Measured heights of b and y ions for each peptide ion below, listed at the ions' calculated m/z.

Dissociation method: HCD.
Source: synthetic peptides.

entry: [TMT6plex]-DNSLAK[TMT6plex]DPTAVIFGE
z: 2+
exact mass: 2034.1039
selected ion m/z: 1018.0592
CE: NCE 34
peak	peak_mz	Intensity	label
1	148.0604	2	y1
2	205.0819	2	y2
3	345.1971	13	b1
4	352.1503	4	y3
5	459.2401	3	b2
6	465.2344	1	y4
7	546.2721	4	b3
8	601.8427	100	b7++
9	650.3691	2	b8++
10	659.3562	5	b4
11	700.8929	17	b9++
12	730.3933	4	b5
13	736.4115	54	b10++
14	785.9457	61	b11++
15	833.4404	3	y8
16	842.4877	27	b12++
17	916.0219	6	b13++
18	944.5327	5	b14++
19	1087.6511	2	b6
20	1202.6781	9	b7
21	1471.8157	1	b10

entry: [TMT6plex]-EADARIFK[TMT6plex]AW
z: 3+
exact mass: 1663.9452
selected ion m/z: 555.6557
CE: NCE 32
peak	peak_mz	Intensity	label
1	205.0972	1	y1
2	359.2128	1	b1
3	386.7112	2	b5++
4	430.2499	1	b2
5	545.2769	57	b3
6	560.8451	100	y7++
7	633.3922	2	y3
8	653.8771	3	y9++
9	780.4606	3	y4
10	893.5446	2	y5

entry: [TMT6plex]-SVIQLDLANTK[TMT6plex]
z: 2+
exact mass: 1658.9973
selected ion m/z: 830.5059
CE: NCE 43
peak	peak_mz	Intensity	label
1	317.2022	96	b1
2	376.2757	33	y1
3	416.2707	100	b2
4	477.3234	29	y2
5	529.3547	55	b3
6	591.3663	26	y3
7	657.4133	50	b4
8	662.4034	20	y4
9	770.4974	11	b5
10	775.4875	24	y5
11	885.5243	59	b6
12	890.5145	11	y6
13	998.6083	11	b7
14	1003.5985	9	y7
15	1069.6455	5	b8
16	1131.6571	5	y8
17	1183.6884	4	b9
18	1244.7412	3	y9